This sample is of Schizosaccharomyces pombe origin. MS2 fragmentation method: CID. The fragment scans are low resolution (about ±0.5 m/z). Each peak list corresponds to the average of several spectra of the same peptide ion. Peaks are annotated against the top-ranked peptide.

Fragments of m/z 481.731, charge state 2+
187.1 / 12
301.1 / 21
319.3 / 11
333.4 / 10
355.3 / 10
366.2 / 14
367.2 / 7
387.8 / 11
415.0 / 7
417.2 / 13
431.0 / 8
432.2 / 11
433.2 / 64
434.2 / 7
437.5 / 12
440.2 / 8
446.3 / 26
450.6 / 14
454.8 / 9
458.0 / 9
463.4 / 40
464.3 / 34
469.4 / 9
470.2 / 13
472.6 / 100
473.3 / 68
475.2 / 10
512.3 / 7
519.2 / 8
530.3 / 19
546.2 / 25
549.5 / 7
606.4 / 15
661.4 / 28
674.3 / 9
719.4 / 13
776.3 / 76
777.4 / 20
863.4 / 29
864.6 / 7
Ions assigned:
y3 319.3
y4 433.2
y5 546.2
y6 661.4
y7 776.3
y8 863.4
y8(2+) 432.2
b2 187.1
b4 417.2
b5 530.3
b5-18 512.3
precursor-18(2+) 472.6
y4 13C 434.2
y7 13C 777.4
y8 13C 864.6
Peptide call: VSDDINSGR (99%)
PTMs: none | Formula: C37H63N13O17 | Theoretical neutral mass: 961.4465 Da | Bond coverage: 6 of 8 | Protein: Uncharacterized mitochondrial carrier C1442.03 (SPCC1442.03, Q76PC3) | Species: Schizosaccharomyces pombe